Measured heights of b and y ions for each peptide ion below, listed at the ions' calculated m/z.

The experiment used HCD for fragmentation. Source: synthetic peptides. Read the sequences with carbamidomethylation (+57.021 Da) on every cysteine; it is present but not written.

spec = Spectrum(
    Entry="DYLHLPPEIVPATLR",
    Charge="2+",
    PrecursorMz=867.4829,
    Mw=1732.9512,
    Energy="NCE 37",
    MZ=[175.119, 279.098, 392.182, 498.298, 529.241, 546.824, 557.341, 642.325, 656.409, 769.493, 898.536, 995.588, 1092.641, 1205.725, 1342.784],
    y=[4, 7, 3, 2, 33, 6, 6, 6, 2, 7, 3, 10, 100, 10, 2],
    ann=["y1", "b2", "b3", "y9²⁺", "b4", "y10²⁺", "y5", "b5", "y6", "y7", "y8", "y9", "y10", "y11", "y12"]
)

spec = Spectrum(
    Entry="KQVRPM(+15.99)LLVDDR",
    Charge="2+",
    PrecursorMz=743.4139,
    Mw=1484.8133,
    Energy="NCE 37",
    MZ=[175.119, 257.161, 290.146, 356.229, 405.173, 491.797, 512.330, 617.325, 730.409, 1081.655, 1130.599, 1196.682, 1311.709],
    y=[55, 2, 100, 2, 3, 2, 10, 2, 2, 2, 2, 7, 2],
    ann=["y1", "b2", "y2", "b3", "y3", "b8²⁺", "b4", "y5", "y6", "b9", "y9", "b10", "b11"]
)

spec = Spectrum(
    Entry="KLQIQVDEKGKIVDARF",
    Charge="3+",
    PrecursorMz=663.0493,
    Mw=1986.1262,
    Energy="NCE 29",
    MZ=[166.086, 242.186, 370.245, 393.224, 483.329, 508.251, 517.311, 581.833, 607.320, 634.372, 690.914, 720.404, 740.448, 752.910, 797.962, 809.452, 825.483, 848.499, 873.481, 905.520, 930.023, 954.525],
    y=[21, 8, 8, 100, 10, 17, 18, 31, 40, 29, 12, 35, 10, 18, 49, 35, 21, 9, 52, 30, 39, 10],
    ann=["y1", "b2", "b3", "y3", "b4", "y4", "y9²⁺", "y10²⁺", "y5", "b11²⁺", "b12²⁺", "y6", "b13²⁺", "y13²⁺", "b14²⁺", "y14²⁺", "b7", "y7", "y15²⁺", "y8", "y16²⁺", "b8"]
)